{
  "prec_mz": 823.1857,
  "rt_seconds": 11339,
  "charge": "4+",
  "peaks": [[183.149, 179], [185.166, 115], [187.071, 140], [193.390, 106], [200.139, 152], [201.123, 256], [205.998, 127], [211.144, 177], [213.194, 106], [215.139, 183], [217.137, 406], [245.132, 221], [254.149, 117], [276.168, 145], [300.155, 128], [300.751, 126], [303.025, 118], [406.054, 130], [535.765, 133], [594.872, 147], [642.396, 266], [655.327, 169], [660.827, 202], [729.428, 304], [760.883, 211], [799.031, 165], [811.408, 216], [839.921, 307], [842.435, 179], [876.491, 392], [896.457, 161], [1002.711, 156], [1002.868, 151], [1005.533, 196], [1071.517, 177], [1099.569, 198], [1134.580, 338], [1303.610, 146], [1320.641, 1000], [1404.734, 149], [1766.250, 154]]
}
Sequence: MLENEEIKTIILALGTSIGEEEFSPEKLR 90%
Theoretical neutral mass: 3288.7163 Da
Bond coverage: 11 of 28
Species: Chlorobaculum tepidum
Neutral mass: 3288.714 Da
Order not shown by the fragments: M1-L2, E3-A13, S17-I18, G19-E20, P25-R29
Assignments:
y5	642.396
y6	729.428
y7	876.491
y8	1005.533
y9	1134.580
y11	1320.641
y11++	660.827
y13++	760.883
y14++	811.408
y15++	839.921
y16++	896.457
b2	245.132
y3-NH3++	200.139
y11-NH3	1303.610
b9-NH3	1071.517
b9-H2O++	535.765
a2	217.137
GE internal	187.071
SI internal	201.123
TI internal	215.139
IGE internal	300.155

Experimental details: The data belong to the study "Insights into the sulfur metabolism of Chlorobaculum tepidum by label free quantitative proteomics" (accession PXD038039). The specimen is from Chlorobaculum tepidum TLS. Conditions of this sample: material: whole cell lysate; time: 40 hours post incubation. Proteins were digested with trypsin. Peptides were fragmented with HCD.